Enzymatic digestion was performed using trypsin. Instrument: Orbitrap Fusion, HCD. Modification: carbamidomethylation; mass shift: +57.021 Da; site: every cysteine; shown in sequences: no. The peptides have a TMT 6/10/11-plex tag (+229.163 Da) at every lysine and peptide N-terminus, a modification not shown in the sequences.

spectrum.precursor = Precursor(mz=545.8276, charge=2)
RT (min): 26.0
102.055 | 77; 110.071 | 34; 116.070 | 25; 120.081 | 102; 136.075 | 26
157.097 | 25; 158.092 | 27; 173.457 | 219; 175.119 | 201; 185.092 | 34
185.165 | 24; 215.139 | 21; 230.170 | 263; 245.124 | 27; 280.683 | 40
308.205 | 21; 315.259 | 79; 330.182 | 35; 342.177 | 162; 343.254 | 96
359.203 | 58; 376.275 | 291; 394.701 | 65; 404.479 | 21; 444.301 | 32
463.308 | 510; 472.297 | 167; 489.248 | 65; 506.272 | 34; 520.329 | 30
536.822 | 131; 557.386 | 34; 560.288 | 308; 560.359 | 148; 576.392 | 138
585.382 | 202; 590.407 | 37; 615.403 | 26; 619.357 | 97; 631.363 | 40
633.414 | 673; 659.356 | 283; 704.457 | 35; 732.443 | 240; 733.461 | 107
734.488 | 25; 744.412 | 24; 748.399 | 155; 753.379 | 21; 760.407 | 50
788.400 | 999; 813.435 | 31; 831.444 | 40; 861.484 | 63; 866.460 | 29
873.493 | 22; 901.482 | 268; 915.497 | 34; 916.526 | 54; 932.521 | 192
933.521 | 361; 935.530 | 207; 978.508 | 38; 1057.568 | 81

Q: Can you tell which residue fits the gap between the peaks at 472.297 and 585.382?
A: The distance between the peaks is 113.085, which fits the residue mass of leucine or isoleucine (L/I), 113.084.

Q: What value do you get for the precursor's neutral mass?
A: M = (m/z − 1.00728) × 2 = 1089.641 Da.

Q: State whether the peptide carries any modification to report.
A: No reportable modification.

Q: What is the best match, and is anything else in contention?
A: IEIFPSR (0.99)

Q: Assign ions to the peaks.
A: 230.170 [tag ion]; 732.443 [b4]; 585.382 [b3]; 175.119 [y1]; 472.297 [b2]; 342.177 [y3-NH3]; 748.399 [y6]; 536.822 [prec-H2O++]; 120.081 [immonium F]; 619.357 [y5]; 343.254 [b1]; 315.259 [a1]; 102.055 [immonium E]; 489.248 [y4-NH3]; 359.203 [y3]; 916.526 [b6]; 704.457 [a4]; 506.272 [y4]; 557.386 [a3]; 444.301 [a2]; 245.124 [y2-NH3]; 158.092 [y1-NH3]

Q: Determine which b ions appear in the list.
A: b1, b2, b3, b4 and b6.

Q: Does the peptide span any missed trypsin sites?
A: There are none.